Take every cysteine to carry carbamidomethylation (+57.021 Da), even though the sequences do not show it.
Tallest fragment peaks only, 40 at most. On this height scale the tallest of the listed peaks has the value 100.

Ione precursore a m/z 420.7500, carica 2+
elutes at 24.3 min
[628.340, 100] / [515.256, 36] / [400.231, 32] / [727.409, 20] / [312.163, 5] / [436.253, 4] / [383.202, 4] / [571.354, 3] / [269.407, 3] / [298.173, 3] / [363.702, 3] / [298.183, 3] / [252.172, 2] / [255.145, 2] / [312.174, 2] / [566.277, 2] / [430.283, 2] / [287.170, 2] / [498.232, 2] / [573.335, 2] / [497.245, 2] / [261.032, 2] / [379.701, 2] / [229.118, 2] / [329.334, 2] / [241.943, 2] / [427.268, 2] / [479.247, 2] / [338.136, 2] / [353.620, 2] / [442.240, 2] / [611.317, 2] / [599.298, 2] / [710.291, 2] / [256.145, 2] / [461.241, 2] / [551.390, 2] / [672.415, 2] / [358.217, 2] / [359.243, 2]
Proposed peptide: LVIDAGPR
Probability correct: 99%
Other contenders: none found
PTMs: none | Elemental formula: C37H65N11O11 | Error: -1.3 ppm | Matched intensity: 77%
Matched peaks:
[628.340, 100] <y6> / [515.256, 36] <y5> / [400.231, 32] <y4> / [727.409, 20] <y7> / [312.163, 5] <y3-NH3> / [436.253, 4] <?> / [383.202, 4] <y4-NH3> / [571.354, 3] <?> / [269.407, 3] <?> / [298.173, 3] <?> / [363.702, 3] <?> / [298.183, 3] <?> / [252.172, 2] <?> / [255.145, 2] <y2-NH3> / [312.174, 2] <?> / [566.277, 2] <?> / [430.283, 2] <?> / [287.170, 2] <?> / [498.232, 2] <y5-NH3> / [573.335, 2] <?> / [497.245, 2] <y5-H2O> / [261.032, 2] <?> / [379.701, 2] <?> / [229.118, 2] <int. ID> / [329.334, 2] <?> / [241.943, 2] <?> / [427.268, 2] <?> / [479.247, 2] <?> / [338.136, 2] <?> / [353.620, 2] <?> / [442.240, 2] <?> / [611.317, 2] <y6-NH3> / [599.298, 2] <?> / [710.291, 2] <?> / [256.145, 2] <?> / [461.241, 2] <?> / [551.390, 2] <?> / [672.415, 2] <?> / [358.217, 2] <?> / [359.243, 2] <?>

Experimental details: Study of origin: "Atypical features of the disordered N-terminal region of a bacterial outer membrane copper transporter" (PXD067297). The origin of the sample is Caulobacter vibrioides NA1000. Conditions of this sample: strain: NA1000; medium: PYE. Digested with trypsin. MS used: timsTOF Pro.